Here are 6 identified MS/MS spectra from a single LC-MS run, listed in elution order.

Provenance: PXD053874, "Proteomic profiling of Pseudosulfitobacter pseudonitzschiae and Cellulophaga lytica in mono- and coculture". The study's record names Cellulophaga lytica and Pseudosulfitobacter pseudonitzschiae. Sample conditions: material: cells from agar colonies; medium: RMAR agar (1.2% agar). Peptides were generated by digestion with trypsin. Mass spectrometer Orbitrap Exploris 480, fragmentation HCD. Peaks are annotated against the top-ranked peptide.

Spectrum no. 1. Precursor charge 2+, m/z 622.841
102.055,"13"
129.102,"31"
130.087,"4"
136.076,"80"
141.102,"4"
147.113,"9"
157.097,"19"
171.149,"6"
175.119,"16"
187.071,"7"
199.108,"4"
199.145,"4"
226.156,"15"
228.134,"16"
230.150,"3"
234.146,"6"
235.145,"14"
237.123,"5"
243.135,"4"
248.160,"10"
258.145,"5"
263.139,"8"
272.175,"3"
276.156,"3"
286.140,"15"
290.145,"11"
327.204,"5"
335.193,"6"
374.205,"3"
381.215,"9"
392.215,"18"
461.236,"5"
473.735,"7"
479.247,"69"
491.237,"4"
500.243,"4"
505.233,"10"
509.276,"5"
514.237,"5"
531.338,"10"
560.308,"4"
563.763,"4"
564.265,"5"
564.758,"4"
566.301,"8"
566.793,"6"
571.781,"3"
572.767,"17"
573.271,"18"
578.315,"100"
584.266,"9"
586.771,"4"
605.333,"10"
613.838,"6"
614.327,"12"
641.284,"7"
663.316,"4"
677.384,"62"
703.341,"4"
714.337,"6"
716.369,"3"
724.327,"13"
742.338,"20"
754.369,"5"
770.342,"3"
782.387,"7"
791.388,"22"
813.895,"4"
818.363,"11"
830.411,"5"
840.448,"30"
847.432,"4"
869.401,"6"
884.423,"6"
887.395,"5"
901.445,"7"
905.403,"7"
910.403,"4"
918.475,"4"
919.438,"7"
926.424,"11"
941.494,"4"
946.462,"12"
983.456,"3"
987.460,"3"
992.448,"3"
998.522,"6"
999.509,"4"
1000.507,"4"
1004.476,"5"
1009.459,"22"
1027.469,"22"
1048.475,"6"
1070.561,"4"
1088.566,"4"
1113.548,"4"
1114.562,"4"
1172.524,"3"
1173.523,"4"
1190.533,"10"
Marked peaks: 175.119 y1+; 228.134 b2+; 327.204 b3+; 381.215 b4-NH3+; 509.276 y9++; 531.338 y4+; 566.301 y10++; 613.838 precursor-H2O++; 614.327 precursor-NH3++; 714.337 b7+; 716.369 y6-NH3+; 830.411 y7-NH3+; 847.432 y7+; 901.445 y8-NH3+; 918.475 y8+; 1000.507 y9-NH3+; 1070.561 b10+; 1114.562 y10-NH3+
Possible peptides:
1. INVANSDSLRR, probability 0.90
Calculated mass: 1243.6633 Da | Share of listed intensity explained: 12% | Species: Cellulophaga lytica | Residues the ladder does not order: N5-D7, S8-R10
Another precursor seems to contribute: VGEPKNEDGTYVVSGSTK (3+), giving 147.113 y1+; 157.097 b2+; 248.160 y2+; 286.140 b3+; 335.193 y3+; 392.215 y4+; 479.247 y5+; 578.315 y6+; 677.384 y7+; 754.369 b7+; 840.448 y8+; 869.401 b8+; 926.424 b9+; 941.494 y9+; 998.522 y10+; 1027.469 b10+; 1113.548 y11+; 1190.533 b11+

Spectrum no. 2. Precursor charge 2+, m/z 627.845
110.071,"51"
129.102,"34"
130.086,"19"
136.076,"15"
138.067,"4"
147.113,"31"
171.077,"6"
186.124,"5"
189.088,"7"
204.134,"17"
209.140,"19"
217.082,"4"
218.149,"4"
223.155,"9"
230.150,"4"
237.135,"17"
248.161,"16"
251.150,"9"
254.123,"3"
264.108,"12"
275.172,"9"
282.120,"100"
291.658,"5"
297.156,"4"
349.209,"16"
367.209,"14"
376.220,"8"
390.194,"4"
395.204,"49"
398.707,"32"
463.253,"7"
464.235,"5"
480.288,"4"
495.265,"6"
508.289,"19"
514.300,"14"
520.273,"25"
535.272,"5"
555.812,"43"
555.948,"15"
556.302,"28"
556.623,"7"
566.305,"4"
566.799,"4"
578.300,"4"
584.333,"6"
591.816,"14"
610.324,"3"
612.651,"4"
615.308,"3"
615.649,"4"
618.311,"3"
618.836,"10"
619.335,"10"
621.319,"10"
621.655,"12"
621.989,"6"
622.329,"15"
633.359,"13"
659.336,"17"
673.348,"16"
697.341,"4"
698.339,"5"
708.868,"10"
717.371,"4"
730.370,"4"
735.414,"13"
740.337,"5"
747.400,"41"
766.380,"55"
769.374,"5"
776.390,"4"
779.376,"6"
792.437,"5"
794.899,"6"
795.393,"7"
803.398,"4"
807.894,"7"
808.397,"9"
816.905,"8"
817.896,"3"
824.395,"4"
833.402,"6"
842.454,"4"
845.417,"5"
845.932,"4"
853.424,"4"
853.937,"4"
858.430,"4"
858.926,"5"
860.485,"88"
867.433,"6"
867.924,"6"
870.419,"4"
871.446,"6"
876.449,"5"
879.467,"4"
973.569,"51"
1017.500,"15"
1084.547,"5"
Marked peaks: 110.071 immonium H; 129.102 y1-H2O+; 130.086 y1-NH3+; 147.113 y1+; 171.077 int ST-H2O; 186.124 y2-H2O+; 189.088 int ST; 204.134 y2+; 223.155 int HI-CO; 251.150 int HI; 254.123 a3+; 264.108 b3-H2O+; 275.172 y3+; 282.120 b3+; 367.209 a4+; 376.220 y4+; 395.204 b4+; 463.253 y5+; 508.289 b5+; 520.273 y6+; 555.812 y11++; 584.333 y12++; 618.836 precursor-H2O++; 619.335 precursor-NH3++; 622.329 b6+; 633.359 y7+; 730.370 y8-NH3+; 735.414 b7+; 747.400 y8+; 792.437 b8+; 860.485 y9+; 879.467 b9+; 973.569 y10+
Possible peptides:
1. SGHIINIGSTAGK, probability 0.99
Calculated mass: 1253.6728 Da | Share of listed intensity explained: 57% | Species: Cellulophaga lytica | Residues the ladder does not order: none

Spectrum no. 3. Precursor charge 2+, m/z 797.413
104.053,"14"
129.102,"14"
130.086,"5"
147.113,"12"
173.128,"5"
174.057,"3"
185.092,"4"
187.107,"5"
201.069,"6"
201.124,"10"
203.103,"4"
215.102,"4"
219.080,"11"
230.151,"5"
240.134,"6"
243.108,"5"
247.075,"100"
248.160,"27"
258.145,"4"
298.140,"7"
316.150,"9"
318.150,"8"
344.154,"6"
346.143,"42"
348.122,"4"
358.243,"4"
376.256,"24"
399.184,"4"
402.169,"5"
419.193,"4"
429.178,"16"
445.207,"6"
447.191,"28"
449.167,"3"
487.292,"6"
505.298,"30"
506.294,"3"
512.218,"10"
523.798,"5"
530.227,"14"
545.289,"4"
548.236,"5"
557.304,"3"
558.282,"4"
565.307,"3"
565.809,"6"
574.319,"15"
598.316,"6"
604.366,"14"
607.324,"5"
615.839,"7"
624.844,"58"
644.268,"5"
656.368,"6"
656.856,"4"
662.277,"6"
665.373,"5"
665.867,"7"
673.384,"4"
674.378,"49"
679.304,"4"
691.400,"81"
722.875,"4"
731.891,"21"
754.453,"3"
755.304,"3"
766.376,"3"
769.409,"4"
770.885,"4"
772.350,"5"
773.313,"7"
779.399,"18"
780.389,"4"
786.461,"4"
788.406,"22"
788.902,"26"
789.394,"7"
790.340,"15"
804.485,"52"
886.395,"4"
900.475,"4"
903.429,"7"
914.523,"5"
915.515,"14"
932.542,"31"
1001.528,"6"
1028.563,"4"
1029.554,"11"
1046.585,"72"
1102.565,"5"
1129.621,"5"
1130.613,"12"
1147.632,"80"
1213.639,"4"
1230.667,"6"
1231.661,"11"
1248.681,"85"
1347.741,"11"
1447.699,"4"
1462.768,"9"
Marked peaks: 104.053 immonium M; 129.102 y1-H2O+; 130.086 y1-NH3+; 147.113 y1+; 173.128 int VT-CO; 185.092 int TT-H2O; 187.107 int SV; 201.124 int VT; 203.103 int TT; 215.102 int DV; 219.080 a2+; 230.151 y2-H2O+; 240.134 int EK-H2O; 243.108 int NQ; 247.075 b2+; 248.160 y2+; 258.145 int EK; 298.140 int DVT-H2O; 316.150 int DVT; 318.150 a3+; 344.154 int TNQ; 346.143 b3+; 358.243 y3-H2O+; 376.256 y3+; 419.193 a4+; 429.178 b4-H2O+; 445.207 int TTNQ; 447.191 b4+; 487.292 y4-H2O+; 505.298 y4+; 523.798 y9++; 530.227 b5-H2O+; 548.236 b5+; 565.809 y10-NH3++; 574.319 y10++; 604.366 y5+; 615.839 y11-H2O++; 624.844 y11++; 644.268 b6-H2O+; 662.277 b6+; 665.373 y12-H2O++; 665.867 y12-NH3++; 673.384 y6-H2O+; 674.378 y12++; 691.400 y6+; 731.891 y13++; 773.313 b7-NH3+; 788.406 precursor-H2O++; 788.902 precursor-NH3++; 790.340 b7+; 804.485 y7+; 886.395 b8-NH3+; 903.429 b8+; 914.523 y8-H2O+; 915.515 y8-NH3+; 932.542 y8+; 1029.554 y9-NH3+; 1046.585 y9+; 1129.621 y10-H2O+; 1130.613 y10-NH3+; 1147.632 y10+; 1230.667 y11-H2O+; 1231.661 y11-NH3+; 1248.681 y11+; 1347.741 y12+; 1447.699 b13+; 1462.768 y13+
Possible peptides:
1. MDVTTNQISVEKTK, probability 0.99
Calculated mass: 1592.8080 Da | Share of listed intensity explained: 88% | Species: Cellulophaga lytica | Residues the ladder does not order: none

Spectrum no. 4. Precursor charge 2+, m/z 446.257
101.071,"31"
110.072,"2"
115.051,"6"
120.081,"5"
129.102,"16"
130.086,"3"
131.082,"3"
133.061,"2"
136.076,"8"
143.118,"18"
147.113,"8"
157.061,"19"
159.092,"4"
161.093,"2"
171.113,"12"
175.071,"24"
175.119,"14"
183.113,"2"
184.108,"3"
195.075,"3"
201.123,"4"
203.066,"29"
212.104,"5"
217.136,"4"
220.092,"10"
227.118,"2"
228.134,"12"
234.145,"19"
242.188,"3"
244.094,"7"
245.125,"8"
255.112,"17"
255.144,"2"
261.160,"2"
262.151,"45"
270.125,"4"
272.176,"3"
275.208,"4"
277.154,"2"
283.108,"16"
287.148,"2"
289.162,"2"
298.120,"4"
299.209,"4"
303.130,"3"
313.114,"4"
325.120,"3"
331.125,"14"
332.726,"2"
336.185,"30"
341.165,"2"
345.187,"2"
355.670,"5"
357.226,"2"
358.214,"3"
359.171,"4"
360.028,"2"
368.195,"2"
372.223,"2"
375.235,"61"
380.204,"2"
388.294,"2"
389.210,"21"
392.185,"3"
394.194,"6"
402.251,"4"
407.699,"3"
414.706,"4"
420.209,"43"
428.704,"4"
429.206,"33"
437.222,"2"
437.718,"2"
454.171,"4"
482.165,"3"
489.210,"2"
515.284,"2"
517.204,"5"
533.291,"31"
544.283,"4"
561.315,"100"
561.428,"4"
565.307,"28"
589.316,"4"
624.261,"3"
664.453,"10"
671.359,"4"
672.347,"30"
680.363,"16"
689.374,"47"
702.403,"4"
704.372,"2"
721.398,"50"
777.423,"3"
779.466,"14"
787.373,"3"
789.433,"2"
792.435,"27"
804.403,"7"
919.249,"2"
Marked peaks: 136.076 immonium Y; 143.118 a2+; 171.113 b2+; 175.119 y1+; 228.134 b3+; 289.162 y2+; 565.307 y4+; 704.372 y6-NH3+; 721.398 y6+; 792.435 y7+
Possible peptides:
1. VAGVYLNR, probability 0.99
Calculated mass: 890.4974 Da | Share of listed intensity explained: 16% | Species: Cellulophaga lytica | Residues the ladder does not order: Y5-L6
Another precursor seems to contribute: SDQWISR (2+), giving 203.066 b2+; 262.151 y2+; 331.125 b3+; 375.235 y3+; 517.204 b4+; 561.315 y4+; 689.374 y5+; 804.403 y6+

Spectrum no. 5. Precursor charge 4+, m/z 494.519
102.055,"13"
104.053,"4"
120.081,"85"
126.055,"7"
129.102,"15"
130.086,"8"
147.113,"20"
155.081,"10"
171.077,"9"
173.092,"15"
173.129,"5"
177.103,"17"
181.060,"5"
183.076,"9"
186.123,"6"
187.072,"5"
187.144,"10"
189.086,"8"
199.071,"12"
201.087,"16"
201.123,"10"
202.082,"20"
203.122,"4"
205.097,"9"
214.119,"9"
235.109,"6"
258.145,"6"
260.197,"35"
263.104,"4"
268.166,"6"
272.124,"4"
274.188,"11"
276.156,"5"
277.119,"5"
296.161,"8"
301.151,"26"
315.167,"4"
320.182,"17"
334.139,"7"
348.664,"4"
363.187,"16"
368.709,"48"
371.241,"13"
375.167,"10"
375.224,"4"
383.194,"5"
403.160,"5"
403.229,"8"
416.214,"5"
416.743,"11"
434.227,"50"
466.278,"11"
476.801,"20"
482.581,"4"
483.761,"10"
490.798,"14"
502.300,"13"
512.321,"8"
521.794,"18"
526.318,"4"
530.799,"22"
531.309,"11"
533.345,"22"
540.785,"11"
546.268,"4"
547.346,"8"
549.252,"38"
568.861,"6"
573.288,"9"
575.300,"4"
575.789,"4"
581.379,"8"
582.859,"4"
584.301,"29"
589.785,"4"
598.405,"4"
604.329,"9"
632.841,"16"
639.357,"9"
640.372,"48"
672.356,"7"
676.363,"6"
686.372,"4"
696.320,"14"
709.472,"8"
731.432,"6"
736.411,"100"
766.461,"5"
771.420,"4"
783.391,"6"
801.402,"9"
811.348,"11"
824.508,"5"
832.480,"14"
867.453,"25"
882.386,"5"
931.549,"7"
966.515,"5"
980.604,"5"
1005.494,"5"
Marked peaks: 102.055 immonium E; 120.081 immonium F; 129.102 y1-H2O+; 130.086 y1-NH3+; 147.113 y1+; 173.092 y3-H2O++; 186.123 b3++; 187.144 a2+; 258.145 y2-H2O+; 272.124 int DGV; 276.156 y2+; 301.151 int KDG; 334.139 int ADF; 348.664 y6++; 363.187 y3+; 371.241 b3+; 416.214 y4-H2O+; 434.227 y4+; 490.798 b9++; 547.346 b10++; 549.252 y5+; 581.379 b5+; 582.859 b11++; 640.372 b12++; 696.320 y6+; 709.472 b6+; 771.420 b14++; 811.348 y7+; 882.386 y8+
Possible peptides:
1. TIRPLKDGVIADFDASEK, probability 0.99
Calculated mass: 1974.0422 Da | Share of listed intensity explained: 37% | Species: Cellulophaga lytica | Residues the ladder does not order: T1-R3, P4-L5, D7-V9
Another precursor seems to contribute: EALSNVMPHVEVR (3+), giving 201.087 b2+; 274.188 y2+; 403.229 y3+; 502.300 y4+; 639.357 y5+; 736.411 y6+; 867.453 y7+; 966.515 y8+

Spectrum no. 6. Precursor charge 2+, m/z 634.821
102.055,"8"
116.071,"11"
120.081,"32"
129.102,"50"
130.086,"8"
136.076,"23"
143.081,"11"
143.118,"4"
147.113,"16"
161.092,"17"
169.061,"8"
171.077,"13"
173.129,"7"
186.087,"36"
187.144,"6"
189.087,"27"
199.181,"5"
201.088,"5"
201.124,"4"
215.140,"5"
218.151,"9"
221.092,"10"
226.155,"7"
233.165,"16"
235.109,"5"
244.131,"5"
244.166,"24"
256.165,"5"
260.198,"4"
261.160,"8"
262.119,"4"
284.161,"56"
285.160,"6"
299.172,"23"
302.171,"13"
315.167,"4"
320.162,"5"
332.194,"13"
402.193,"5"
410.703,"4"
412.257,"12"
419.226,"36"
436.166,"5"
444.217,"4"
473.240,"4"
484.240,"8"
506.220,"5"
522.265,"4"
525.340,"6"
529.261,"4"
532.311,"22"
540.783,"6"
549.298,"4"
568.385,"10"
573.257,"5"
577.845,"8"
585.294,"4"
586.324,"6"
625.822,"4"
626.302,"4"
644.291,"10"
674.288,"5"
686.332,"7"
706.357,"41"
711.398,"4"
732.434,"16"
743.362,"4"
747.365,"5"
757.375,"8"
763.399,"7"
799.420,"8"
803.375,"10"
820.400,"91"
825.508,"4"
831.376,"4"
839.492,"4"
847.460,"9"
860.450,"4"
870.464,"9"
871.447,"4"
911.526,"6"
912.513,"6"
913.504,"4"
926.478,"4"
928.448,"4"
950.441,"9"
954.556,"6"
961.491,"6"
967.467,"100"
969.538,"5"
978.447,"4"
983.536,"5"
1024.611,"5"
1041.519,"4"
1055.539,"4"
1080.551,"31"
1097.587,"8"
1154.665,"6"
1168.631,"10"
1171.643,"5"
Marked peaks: 120.081 immonium F; 129.102 y1-H2O+; 130.086 y1-NH3+; 147.113 y1+; 161.092 a2+; 171.077 b2-H2O+; 186.087 int NA; 187.144 int TL-CO; 189.087 b2+; 201.124 y2-NH3+; 215.140 int TL; 218.151 y2+; 233.165 int LF-CO; 261.160 int LF; 262.119 int FN; 284.161 b3-H2O+; 302.171 b3+; 315.167 y3-NH3+; 332.194 y3+; 410.703 y7++; 419.226 y4+; 436.166 int FNC[+71.0371]; 484.240 y8++; 532.311 y5+; 540.783 y9++; 626.302 precursor-NH3++; 706.357 y6+; 803.375 y7-NH3+; 820.400 y7+; 950.441 y8-NH3+; 967.467 y8+; 1080.551 y9+
Possible peptides:
1. STLFNC[+71.0371]LSNAK, probability 0.90
Species: Cellulophaga lytica